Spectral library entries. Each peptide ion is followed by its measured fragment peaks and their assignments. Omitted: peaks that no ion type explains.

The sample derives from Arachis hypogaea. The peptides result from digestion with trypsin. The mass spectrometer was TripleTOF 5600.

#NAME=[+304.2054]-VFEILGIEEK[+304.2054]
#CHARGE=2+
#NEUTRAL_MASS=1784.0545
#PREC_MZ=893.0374
(404.280 100) = b1
(451.311 47) = y1
(680.401 32) = b3
(551.343 24) = b2
(793.467 24) = b4
(1381.777 24) = y9
(992.579 24) = y6
(879.495 21) = y5
(305.212 21) = tag ion
(376.283 16) = a1
(906.576 16) = b5
(1334.769 14) = b9
(1234.728 14) = y8
(963.573 14) = b6
(709.414 13) = y3
Confidence: firm